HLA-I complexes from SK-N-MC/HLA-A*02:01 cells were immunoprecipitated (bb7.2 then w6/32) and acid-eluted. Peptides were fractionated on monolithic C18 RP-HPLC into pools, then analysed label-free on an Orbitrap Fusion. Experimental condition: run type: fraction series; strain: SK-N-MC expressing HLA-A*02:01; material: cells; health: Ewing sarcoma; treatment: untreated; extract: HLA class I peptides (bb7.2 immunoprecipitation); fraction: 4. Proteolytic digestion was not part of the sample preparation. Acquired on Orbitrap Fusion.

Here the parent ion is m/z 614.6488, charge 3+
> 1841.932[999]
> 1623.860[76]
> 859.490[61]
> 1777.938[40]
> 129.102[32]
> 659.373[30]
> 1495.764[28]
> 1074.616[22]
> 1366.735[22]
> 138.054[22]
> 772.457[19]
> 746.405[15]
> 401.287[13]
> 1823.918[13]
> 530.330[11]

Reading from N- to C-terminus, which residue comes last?
Residue: leucine or isoleucine (L/I).

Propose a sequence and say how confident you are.
AM[+15.9949]KEYESKSLEELRL
Certainty: 99%

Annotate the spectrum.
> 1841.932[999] [prec]
> 1623.860[76] [y13]
> 859.490[61] [y7]
> 1777.938[40] [unknown]
> 129.102[32] [unknown]
> 659.373[30] [y5]
> 1495.764[28] [y12]
> 1074.616[22] [y9]
> 1366.735[22] [unknown]
> 138.054[22] [unknown]
> 772.457[19] [y6]
> 746.405[15] [unknown]
> 401.287[13] [y3]
> 1823.918[13] [unknown]
> 530.330[11] [y4]

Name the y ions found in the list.
y3, y4, y5, y6, y7, y9, y12 and y13.

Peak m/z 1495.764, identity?
The peak at m/z 1495.764 comes from y12, that is, the last 12 residues (EYESKSLEELRL), charge 1+.

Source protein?
Nuclear pore complex protein Nup98-Nup96 (NUP98, P52948), residues 191 to 205.

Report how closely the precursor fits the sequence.
Calculated m/z: 614.6486; error: +0.3 ppm.